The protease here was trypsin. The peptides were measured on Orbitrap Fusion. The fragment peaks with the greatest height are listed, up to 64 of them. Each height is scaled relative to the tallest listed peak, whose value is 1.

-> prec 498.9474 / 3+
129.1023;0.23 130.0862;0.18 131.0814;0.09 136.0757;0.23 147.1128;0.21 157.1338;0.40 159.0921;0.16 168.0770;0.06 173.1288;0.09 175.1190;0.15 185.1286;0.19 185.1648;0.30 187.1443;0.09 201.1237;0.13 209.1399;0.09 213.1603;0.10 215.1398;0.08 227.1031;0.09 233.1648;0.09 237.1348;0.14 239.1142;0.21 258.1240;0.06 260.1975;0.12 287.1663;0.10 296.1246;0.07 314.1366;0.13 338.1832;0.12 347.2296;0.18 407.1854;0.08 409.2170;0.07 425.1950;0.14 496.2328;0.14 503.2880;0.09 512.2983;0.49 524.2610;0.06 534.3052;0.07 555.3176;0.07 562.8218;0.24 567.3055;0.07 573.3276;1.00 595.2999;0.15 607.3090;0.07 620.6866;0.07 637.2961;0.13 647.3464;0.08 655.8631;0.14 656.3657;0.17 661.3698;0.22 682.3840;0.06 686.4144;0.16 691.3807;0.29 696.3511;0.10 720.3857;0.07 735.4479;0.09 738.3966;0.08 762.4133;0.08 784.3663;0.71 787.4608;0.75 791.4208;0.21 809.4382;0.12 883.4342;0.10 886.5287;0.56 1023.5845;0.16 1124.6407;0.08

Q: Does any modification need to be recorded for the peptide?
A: None.

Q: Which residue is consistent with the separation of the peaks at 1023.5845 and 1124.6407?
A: The residue mass of threonine (T) is 101.0477, which matches the gap of 101.0562.

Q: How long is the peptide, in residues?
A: Peptide length = 13 residues.

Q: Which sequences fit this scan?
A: IAWTHVTIPESLK
Confidence: near certain
Other possibilities: none found

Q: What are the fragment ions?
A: 129.10 y1-H2O+; 130.09 y1-NH3+; 147.11 y1+; 157.13 a2+; 159.09 Imm-W; 173.13 VT-CO internal; 185.13 b2+; 187.14 TI-CO internal; 201.12 VT internal; 209.14 HV-CO internal; 215.14 TI internal; 227.10 PE internal; 237.13 HV internal; 239.11 TH internal; 258.12 AW internal; 260.20 y2+; 287.17 y5++; 296.12 PES-H2O internal; 314.14 PES internal; 338.18 THV internal; 347.23 y3+; 407.19 WTH-H2O internal; 425.20 WTH internal; 496.23 AWTH internal; 503.29 y9-H2O++; 512.30 y9++; 524.26 WTHV internal; 555.32 y5-H2O+; 562.82 y10++; 573.33 y5+; 647.35 y11-NH3++; 655.86 y11++; 656.37 y11++ isotope; 682.38 y12-H2O++; 686.41 y6+; 691.38 y12++; 787.46 y7+; 791.42 b7-H2O+; 809.44 b7+; 886.53 y8+; 1023.58 y9+; 1124.64 y10+

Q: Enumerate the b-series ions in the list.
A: b2 and b7.

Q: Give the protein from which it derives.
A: Toll-interacting protein (A0A8D0UDA9), residues 159 to 171 (other genes whose proteins hold it: 3).

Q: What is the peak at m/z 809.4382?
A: Assignment for m/z 809.4382: b7+, i.e. the first 7 residues (IAWTHVT), charge 1+.

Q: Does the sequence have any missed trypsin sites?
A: None.